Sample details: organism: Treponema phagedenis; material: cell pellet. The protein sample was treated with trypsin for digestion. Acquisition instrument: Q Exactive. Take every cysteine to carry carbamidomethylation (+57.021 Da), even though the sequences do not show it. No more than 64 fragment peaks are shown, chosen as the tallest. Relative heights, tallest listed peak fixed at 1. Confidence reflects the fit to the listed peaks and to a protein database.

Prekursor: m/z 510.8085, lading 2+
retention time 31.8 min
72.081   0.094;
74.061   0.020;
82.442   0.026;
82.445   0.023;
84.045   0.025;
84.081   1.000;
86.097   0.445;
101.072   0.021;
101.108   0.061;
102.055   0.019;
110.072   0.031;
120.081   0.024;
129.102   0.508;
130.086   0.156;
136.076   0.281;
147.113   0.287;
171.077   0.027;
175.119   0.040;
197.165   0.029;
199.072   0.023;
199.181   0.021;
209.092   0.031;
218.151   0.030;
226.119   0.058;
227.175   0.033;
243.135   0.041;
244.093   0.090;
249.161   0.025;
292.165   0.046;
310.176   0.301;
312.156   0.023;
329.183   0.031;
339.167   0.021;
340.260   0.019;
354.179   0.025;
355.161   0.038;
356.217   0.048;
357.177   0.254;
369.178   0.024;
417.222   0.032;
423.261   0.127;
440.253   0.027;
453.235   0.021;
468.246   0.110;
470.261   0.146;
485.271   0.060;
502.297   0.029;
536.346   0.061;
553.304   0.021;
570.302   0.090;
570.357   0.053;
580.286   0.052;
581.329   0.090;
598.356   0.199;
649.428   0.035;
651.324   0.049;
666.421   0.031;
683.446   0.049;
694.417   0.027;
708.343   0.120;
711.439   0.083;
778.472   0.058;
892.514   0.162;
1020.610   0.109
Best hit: KNELIIYK (prob. 0.99)
Chemical formula: C48H81N11O13
Theoretical neutral mass: 1019.6015 Da
Explained intensity: 84%
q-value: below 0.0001
Protein: Hemin-binding protein B (hbpB, A0A0B7H2C9)
Position in protein: 298-305
Neutral mass: 1019.602 Da
Order taken from the database: none
Annotated peaks: 84.045 E-18 immonium; 84.081 K-17 immonium; 86.097 L/I immonium; 101.108 a1; 102.055 E immonium; 129.102 y1-18; 130.086 y1-17; 136.076 Y immonium; 147.113 y1; 199.181 int(LI-28); 226.119 b2-17; 227.175 int(LI); 243.135 int(EL); 244.093 int(NE); 292.165 y2-18; 310.176 y2; 339.167 int(NEL-18); 340.260 int(LII); 354.179 b3-18; 355.161 b3-17; 356.217 int(ELI); 357.177 int(NEL); 423.261 y3; 468.246 b4-17; 470.261 int(NELI); 485.271 b4; 502.297 parent-17^2; 536.346 y4; 570.357 a5; 581.329 b5-17; 598.356 b5; 649.428 y5; 683.446 a6; 694.417 b6-17; 711.439 b6; 778.472 y6; 892.514 y7; 1020.610 parent